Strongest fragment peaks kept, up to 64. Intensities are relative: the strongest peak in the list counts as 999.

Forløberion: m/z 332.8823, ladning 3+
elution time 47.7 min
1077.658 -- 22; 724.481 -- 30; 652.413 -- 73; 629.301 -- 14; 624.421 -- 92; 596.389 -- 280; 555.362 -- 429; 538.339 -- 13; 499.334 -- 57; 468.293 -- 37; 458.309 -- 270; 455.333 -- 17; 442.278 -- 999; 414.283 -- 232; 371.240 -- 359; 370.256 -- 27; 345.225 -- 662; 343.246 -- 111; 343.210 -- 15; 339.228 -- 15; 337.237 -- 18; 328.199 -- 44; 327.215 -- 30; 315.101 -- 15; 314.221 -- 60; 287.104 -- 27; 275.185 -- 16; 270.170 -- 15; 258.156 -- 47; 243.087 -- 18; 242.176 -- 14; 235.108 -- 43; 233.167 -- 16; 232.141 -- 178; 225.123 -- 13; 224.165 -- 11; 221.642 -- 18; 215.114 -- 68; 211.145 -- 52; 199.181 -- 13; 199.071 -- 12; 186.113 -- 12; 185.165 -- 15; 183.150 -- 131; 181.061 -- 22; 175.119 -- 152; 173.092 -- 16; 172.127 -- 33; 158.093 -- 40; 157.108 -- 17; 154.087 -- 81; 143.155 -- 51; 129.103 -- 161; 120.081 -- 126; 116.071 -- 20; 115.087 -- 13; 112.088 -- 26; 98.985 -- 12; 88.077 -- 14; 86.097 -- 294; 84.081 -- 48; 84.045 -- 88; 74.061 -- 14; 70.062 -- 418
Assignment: RTIAPIIGR
Match probability: 99%
Molecular formula: C44H81N15O11 | Theoretical neutral mass: 995.6240 Da | Share of listed intensity explained: 69% | From protein: Cell division cycle 5-like protein (CDC5L, Q99459) | Residues: 83-91 | Residues whose order the peaks leave open: R1-T2
Peak assignments:
1077.658 -- 22 unassigned; 724.481 -- 30 unassigned; 652.413 -- 73 b6; 629.301 -- 14 unassigned; 624.421 -- 92 a6; 596.389 -- 280 unassigned; 555.362 -- 429 y5; 538.339 -- 13 y5-NH3; 499.334 -- 57 unassigned; 468.293 -- 37 unassigned; 458.309 -- 270 y4; 455.333 -- 17 unassigned; 442.278 -- 999 b4; 414.283 -- 232 a4; 371.240 -- 359 b3; 370.256 -- 27 unassigned; 345.225 -- 662 y3; 343.246 -- 111 a3; 343.210 -- 15 unassigned; 339.228 -- 15 unassigned; 337.237 -- 18 unassigned; 328.199 -- 44 y3-NH3; 327.215 -- 30 y3-H2O; 315.101 -- 15 unassigned; 314.221 -- 60 unassigned; 287.104 -- 27 unassigned; 275.185 -- 16 unassigned; 270.170 -- 15 b5++; 258.156 -- 47 b2; 243.087 -- 18 unassigned; 242.176 -- 14 unassigned; 235.108 -- 43 unassigned; 233.167 -- 16 unassigned; 232.141 -- 178 y2; 225.123 -- 13 unassigned; 224.165 -- 11 unassigned; 221.642 -- 18 b4++; 215.114 -- 68 y2-NH3; 211.145 -- 52 internal-PI; 199.181 -- 13 unassigned; 199.071 -- 12 unassigned; 186.113 -- 12 unassigned; 185.165 -- 15 unassigned; 183.150 -- 131 internal-PI-CO; 181.061 -- 22 unassigned; 175.119 -- 152 y1; 173.092 -- 16 unassigned; 172.127 -- 33 unassigned; 158.093 -- 40 y1-NH3; 157.108 -- 17 y1-H2O; 154.087 -- 81 unassigned; 143.155 -- 51 unassigned; 129.103 -- 161 unassigned; 120.081 -- 126 unassigned; 116.071 -- 20 unassigned; 115.087 -- 13 unassigned; 112.088 -- 26 imm(R-NH3); 98.985 -- 12 unassigned; 88.077 -- 14 unassigned; 86.097 -- 294 imm(L/I); 84.081 -- 48 unassigned; 84.045 -- 88 unassigned; 74.061 -- 14 imm(T); 70.062 -- 418 unassigned

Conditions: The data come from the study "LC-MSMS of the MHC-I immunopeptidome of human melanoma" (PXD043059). organism=Homo sapiens. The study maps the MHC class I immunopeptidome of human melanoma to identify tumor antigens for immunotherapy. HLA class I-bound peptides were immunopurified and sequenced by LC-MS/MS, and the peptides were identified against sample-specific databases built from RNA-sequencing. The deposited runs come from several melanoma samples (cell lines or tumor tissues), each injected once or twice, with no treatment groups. Recorded for this sample: extract: MHC class I immunoprecipitated peptides. Prep note: protease digestion skipped. The instrument was orbitrap.